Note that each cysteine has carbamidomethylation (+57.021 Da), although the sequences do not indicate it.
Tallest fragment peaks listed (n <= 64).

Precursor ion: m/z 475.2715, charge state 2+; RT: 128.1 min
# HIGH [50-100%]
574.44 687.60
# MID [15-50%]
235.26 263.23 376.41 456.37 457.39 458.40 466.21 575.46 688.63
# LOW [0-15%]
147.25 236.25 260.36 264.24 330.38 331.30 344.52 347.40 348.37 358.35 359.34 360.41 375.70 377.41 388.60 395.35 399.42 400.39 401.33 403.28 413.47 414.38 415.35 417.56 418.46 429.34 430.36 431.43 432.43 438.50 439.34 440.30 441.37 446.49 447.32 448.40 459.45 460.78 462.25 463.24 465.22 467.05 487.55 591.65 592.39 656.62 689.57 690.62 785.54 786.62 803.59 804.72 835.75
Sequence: DFISNLLK, likely, 70%
Annotated peaks:
147.25  y1
260.36  y2
487.55  y4
574.44  y5
687.60  y6
263.23  b2
376.41  b3
803.59  b7
358.35  b3-H2O
785.54  b7-H2O
786.62  b7-NH3
235.26  a2
348.37  a3
466.21  precursor-H2O(2+)
377.41  b3 iso1
575.46  y5 iso1
688.63  y6 iso1
804.72  b7 iso1

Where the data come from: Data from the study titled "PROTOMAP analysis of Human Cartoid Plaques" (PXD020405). The sample comes from Homo sapiens. Conditions of this sample: material: carotid atherosclerotic plaque tissue; clinical group: carotid atherosclerosis; method: SDS-PAGE in-gel tryptic digest, label-free LC-MS/MS; fraction: gel band 1. The protein sample was treated with trypsin for digestion. Which fragmentation method? CID. The fragment scans are low resolution (about ±0.5 m/z).